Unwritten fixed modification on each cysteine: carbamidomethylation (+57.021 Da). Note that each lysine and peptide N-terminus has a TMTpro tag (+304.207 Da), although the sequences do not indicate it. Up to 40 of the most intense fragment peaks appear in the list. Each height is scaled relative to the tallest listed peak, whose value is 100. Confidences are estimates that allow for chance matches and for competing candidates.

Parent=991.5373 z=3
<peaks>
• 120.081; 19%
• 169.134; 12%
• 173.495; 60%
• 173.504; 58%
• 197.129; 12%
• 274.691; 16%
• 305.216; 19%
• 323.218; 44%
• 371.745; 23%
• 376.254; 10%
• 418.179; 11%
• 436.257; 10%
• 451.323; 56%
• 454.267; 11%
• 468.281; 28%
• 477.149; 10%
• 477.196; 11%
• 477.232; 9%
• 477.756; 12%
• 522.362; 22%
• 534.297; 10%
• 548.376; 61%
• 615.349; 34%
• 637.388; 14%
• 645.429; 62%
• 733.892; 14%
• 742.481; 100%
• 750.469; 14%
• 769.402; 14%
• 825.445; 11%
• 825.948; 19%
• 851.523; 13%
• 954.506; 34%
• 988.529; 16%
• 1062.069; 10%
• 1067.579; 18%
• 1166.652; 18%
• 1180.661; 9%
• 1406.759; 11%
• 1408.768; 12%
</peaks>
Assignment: YFPAGNIVNQGFFEENVPPPK (0.99)
Modified residues: only the fixed ones
Molecular formula: C128[13C]14H208N28[15N]4O37
Theoretical neutral mass: 2971.5729 Da
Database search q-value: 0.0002
Organism: Mus musculus
Order taken from the database: P3-N6, I7-V8, N9-Q10, G11-V17
What each peak is: imm(F) (120.081) | int VP-CO (169.134) | int VP (197.129) | y2++ (274.691) | intact tag (305.216) | y3++ (323.218) | y4++ (371.745) | y1 (451.323) | b1 (468.281) | y2 (548.376) | b2 (615.349) | y3 (645.429) | y4 (742.481) | b6 (954.506) | b8 (1166.652) | b10 (1408.768)

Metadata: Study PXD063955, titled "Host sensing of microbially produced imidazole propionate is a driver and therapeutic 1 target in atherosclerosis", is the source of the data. Organism(s): Mus musculus. Enzyme used for proteolysis: trypsin. The mass spectrometer used was Orbitrap Fusion, with HCD as the fragmentation method.